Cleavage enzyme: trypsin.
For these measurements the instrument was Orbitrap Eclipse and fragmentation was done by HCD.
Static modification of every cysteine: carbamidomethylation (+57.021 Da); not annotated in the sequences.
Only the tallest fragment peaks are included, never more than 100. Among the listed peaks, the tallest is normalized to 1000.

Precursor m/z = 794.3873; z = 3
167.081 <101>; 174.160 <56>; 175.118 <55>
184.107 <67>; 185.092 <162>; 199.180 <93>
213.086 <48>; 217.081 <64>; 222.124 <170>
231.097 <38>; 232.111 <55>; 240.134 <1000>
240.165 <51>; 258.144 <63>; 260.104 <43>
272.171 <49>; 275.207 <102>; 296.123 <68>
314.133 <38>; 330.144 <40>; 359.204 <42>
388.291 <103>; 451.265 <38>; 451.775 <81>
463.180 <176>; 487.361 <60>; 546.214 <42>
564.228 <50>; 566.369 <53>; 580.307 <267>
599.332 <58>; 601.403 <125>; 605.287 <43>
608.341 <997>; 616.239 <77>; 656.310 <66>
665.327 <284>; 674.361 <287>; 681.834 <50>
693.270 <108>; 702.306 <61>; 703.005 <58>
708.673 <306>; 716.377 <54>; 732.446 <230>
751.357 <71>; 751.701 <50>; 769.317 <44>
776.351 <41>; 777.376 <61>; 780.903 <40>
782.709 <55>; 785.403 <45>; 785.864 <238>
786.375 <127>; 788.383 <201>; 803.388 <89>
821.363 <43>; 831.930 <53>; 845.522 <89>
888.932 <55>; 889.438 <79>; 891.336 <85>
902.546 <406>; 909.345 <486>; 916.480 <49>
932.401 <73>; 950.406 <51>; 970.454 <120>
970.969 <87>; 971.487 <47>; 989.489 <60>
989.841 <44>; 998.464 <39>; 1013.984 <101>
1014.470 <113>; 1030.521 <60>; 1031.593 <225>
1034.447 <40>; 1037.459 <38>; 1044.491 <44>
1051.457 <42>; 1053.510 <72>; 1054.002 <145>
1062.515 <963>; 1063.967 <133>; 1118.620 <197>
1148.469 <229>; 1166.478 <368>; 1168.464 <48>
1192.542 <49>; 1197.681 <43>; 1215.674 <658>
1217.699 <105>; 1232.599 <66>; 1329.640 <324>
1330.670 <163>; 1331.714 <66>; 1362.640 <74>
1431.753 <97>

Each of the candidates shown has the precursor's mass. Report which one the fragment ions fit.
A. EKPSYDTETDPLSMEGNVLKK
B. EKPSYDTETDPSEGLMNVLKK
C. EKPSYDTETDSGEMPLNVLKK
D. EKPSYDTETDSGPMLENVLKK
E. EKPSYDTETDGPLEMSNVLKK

Choice B (EKPSYDTETDPSEGLMNVLKK). Count of matched b and y ions: 20 for A, 25 for B, 19 for C, 19 for D and 19 for E.

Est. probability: 99%
Annotation:
167.081	internal-PS-H2O
185.092	internal-PS
213.086	internal-DP
217.081	internal-DT
231.097	internal-TE
240.134	b2-H2O
258.144	b2
275.207	y2
296.123	internal-TDP-H2O
314.133	internal-TDP
388.291	y3
451.775	y8(2+)
463.180	internal-PSYD
487.361	y4
564.228	internal-PSYDT
599.332	y11-H2O(2+)
601.403	y5
605.287	b5
608.341	y11(2+)
693.270	internal-PSYDTE
702.306	b6-H2O
708.673	y19(3+)
716.377	y13(2+)
732.446	y6
780.903	y14(2+)
788.383	parent-H2O(3+)
821.363	b7
845.522	y7
888.932	y16(2+)
889.438	y16(2+) M+1
902.546	y8
932.401	b8-H2O
950.406	b8
970.454	y17(2+)
1013.984	y18(2+)
1031.593	y9
1051.457	b9
1053.510	y19-H2O(2+)
1054.002	y19-NH3(2+)
1062.515	y19(2+)
1118.620	y10
1148.469	b10-H2O
1166.478	b10
1215.674	y11
1431.753	y13